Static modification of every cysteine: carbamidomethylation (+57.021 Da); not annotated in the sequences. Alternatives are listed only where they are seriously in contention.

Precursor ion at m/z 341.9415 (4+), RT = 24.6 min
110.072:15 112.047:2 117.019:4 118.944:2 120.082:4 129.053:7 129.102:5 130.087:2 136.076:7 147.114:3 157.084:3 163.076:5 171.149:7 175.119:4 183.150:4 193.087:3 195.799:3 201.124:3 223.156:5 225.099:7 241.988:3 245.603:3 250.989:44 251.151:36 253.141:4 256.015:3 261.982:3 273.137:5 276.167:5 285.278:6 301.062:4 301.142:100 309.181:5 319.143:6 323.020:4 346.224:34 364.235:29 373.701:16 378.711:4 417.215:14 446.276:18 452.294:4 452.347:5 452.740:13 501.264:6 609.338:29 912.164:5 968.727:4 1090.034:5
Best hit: HLLPASHYVATR (0.99)
PTMs: none
Formula: C62H97N19O16
Precursor error: +0.6 ppm
Bond coverage: 9 of 11
Source protein: G-protein coupled receptor 3 (GPR3, P46089)
Peak identities:
imm. H 110.072
imm. Y 136.076
y1 175.119
a2 223.156
int. SH 225.099
b2 251.151
y2 276.167
b3-18 346.224
b3 364.235
y6^2 373.701
b7^2 378.711
y7^2 417.215
y4 446.276
y8^2 452.740
y9^2 501.264
y5 609.338

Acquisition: Organism(s): Homo sapiens. Protease: trypsin. MS/MS fragmentation: HCD.